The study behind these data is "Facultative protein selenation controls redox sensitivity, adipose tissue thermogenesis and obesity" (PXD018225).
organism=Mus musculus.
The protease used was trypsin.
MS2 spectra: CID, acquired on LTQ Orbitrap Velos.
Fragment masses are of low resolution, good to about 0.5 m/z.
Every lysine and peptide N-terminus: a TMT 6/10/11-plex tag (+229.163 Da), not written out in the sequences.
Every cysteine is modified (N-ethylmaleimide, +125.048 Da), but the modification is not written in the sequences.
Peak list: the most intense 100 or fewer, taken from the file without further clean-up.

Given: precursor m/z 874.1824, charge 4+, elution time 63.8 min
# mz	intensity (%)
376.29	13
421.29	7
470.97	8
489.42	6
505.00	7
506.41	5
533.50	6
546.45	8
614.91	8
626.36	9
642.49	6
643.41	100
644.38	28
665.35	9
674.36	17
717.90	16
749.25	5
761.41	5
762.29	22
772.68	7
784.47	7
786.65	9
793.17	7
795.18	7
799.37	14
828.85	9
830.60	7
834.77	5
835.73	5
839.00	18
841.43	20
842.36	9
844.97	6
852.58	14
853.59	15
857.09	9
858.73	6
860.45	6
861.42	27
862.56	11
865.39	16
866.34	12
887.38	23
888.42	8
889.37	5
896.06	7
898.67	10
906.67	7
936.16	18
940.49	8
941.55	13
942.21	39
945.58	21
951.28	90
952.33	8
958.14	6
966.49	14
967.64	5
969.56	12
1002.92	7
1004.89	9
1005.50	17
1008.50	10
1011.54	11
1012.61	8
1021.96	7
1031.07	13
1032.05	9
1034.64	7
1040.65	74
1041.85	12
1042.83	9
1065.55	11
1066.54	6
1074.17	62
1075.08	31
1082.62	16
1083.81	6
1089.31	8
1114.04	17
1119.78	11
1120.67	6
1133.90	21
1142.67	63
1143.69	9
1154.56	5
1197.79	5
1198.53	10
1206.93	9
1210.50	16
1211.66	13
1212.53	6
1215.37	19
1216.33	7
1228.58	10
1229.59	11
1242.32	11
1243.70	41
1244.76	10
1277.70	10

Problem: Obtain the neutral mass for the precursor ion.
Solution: Applying (m/z − 1.00728) × 4 yields 3492.700 Da.

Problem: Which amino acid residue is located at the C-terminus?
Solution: Lysine [K].

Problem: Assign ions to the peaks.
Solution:
- y1+, 376.29
- y2+, 489.42
- y3+, 546.45
- y8++, 614.91
- b5+, 626.36
- y4+, 643.41
- y4+ isotope, 644.38
- b13++, 674.36
- b14++, 717.90
- y16+++, 762.29
- b7+, 784.47
- b8+, 841.43
- b8+ isotope, 842.36
- b16++, 896.06
- b9+, 940.49
- b24+++, 951.28
- b17++, 969.56
- b18++, 1004.89
- y6+, 1008.50
- b10+, 1011.54
- b10+ isotope, 1012.61
- b19++, 1040.65
- y7+, 1065.55
- y7+ isotope, 1066.54
- y15++, 1074.17
- b11+, 1082.62
- b11+ isotope, 1083.81
- y16++, 1142.67
- b12+ or y8-H2O+, 1210.50
- b21++, 1215.37
- y8+, 1228.58
- y18++, 1242.32
- b22++, 1243.70
- y19++, 1277.70

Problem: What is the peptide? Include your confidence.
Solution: GPNGASAGVAAQHSQCFAAWYGHCPGLK, confident, 99%